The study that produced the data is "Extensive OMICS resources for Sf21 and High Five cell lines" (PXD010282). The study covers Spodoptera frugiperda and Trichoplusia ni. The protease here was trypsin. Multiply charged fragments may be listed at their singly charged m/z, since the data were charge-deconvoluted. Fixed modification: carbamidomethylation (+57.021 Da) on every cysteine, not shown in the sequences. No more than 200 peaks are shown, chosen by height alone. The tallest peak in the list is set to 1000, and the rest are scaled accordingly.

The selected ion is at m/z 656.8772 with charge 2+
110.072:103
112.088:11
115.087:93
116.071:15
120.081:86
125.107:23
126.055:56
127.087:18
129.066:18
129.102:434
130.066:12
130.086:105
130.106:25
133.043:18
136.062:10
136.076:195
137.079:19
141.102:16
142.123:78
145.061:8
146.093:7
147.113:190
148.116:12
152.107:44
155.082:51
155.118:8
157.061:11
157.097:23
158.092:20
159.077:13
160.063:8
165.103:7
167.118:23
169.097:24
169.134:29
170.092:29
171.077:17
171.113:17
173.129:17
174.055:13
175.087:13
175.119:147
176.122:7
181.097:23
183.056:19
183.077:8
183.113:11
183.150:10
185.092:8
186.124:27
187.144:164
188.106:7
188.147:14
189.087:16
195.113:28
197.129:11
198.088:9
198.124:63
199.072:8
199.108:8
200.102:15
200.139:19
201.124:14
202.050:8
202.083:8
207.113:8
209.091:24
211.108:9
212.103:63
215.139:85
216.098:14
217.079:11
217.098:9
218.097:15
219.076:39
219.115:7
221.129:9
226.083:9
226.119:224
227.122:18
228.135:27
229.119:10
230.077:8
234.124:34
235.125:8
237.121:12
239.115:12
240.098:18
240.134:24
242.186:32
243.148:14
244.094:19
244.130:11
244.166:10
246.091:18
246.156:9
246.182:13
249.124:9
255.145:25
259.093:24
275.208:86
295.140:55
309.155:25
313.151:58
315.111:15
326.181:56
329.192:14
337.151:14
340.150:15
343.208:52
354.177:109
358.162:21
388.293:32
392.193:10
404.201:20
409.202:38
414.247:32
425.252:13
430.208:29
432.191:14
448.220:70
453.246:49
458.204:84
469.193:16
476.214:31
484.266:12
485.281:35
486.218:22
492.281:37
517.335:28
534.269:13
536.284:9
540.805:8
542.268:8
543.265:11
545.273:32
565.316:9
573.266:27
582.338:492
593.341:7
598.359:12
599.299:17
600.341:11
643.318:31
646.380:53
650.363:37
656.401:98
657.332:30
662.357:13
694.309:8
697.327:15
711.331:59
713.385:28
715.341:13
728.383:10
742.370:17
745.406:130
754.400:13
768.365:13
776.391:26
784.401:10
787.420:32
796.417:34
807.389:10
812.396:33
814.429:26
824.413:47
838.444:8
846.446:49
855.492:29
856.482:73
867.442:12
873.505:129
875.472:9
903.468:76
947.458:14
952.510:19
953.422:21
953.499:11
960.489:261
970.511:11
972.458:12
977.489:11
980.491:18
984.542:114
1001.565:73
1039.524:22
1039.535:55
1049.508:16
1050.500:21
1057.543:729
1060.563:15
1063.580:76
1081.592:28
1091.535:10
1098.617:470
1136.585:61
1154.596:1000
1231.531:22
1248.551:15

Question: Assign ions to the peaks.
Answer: 147.113: y1 +K | 275.208: y2 +K | 388.293: y3 +L | 517.335: y4 +E | 646.380: y5 +E | 873.505: y7 +QV | 1001.565: y8 +Q | 1098.617: y9 +P | 600.341: y10^2+ +T | 215.139: b2 +LT | 796.417: b7 | 129.102: y1-18 | 130.086: y1-17 | 855.492: y7-18 | 856.482: y7-17 | 984.542: y8-17 | 492.281: y8-18^2+ | 1081.592: y9-17 | 540.805: y9-18^2+ | 197.129: b2-18 | 187.144: a2 | 340.150: int(VEE-18) | 354.177: int(PQQ) | 358.162: int(VEE) | 453.246: int(PQQV) | 486.218: int(QVEE) | 711.331: int(PQQVEE) | 130.106: y1-18 iso1 | 148.116: y1 iso1 | 188.147: a2 iso1

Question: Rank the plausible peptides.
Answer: LTPQQVEELKK, 99%

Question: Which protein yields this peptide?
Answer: RNA helicase (LOC118269051, A0A9R0F0L9, Spodoptera frugiperda), residues 237 to 247 (other genes whose proteins hold it: 2).

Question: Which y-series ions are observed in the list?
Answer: y1, y2, y3, y4, y5, y7, y8, y9 and y10.